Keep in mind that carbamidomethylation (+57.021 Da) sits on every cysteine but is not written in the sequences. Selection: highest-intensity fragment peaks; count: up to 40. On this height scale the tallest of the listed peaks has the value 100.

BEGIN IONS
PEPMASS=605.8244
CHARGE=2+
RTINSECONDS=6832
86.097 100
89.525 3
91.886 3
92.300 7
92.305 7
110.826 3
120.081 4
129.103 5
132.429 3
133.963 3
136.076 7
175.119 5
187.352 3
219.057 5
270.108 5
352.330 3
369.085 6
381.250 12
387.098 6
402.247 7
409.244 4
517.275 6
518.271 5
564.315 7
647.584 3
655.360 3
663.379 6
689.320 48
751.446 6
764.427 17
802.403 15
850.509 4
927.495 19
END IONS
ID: [-17.0265]-QLALIGDDINR - 0.99
PTMs: cyclisation to pyroglutamate on the N-terminus
Chemical formula: C52H87N15O18
Theoretical neutral mass: 1209.6354 Da
Intensity explained: 58%
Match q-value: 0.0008
Protein: Bcl-2 homologous antagonist/killer (Bak1, O08734)
Location: 75-85
Protein's organism: Mus musculus
Measured neutral mass: 1209.634 Da
Interpreted peaks: {"175.119": "y1+", "402.247": "y3+", "517.275": "y4+", "689.320": "y6+", "802.403": "y7+", "409.244": "b4+", "381.250": "a4+", "86.097": "imm L/I"}
Looks chimeric with: LGIYTVLFER [z=2] - y4+ 564.315, y5+ 663.379, y6+ 764.427, y7+ 927.495

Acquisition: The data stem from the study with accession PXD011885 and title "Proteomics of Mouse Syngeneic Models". The sample originates from Mus musculus. Sample details: strain: EMT6; tumor type: breast cancer; extract: membrane-enriched fraction. The protease used was trypsin. Fragmentation: HCD; instrument: Q Exactive.